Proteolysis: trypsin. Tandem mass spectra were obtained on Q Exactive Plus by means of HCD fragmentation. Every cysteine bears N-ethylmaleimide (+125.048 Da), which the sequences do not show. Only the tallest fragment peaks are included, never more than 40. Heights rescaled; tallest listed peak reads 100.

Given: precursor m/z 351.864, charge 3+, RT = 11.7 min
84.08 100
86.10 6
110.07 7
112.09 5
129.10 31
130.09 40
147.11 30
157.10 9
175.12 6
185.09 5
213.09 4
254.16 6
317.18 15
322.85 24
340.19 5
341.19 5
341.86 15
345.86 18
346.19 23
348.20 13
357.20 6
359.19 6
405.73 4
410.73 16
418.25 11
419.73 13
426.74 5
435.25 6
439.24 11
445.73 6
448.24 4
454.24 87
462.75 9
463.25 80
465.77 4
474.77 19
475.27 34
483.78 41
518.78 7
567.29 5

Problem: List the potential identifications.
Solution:
1. SPRPTRPDK - 99%

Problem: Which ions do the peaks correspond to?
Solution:
84.08: Imm-K-NH3
454.24: b8^2
483.78: y8^2
130.09: y1-NH3
475.27: y8-NH3^2
129.10: y1-H2O
147.11: y1
322.85: y8^3
346.19: precursor-NH3^3
474.77: y8-H2O^2
345.86: precursor-H2O^3
348.20: b6^2
157.10: a2
254.16: PR internal
435.25: y7^2
445.73: b8-NH3^2
357.20: y6^2
359.19: y3
426.74: y7-NH3^2
185.09: b2
567.29: PTRPD internal
341.19: b3
112.09: Imm-R-NH3
213.09: PD internal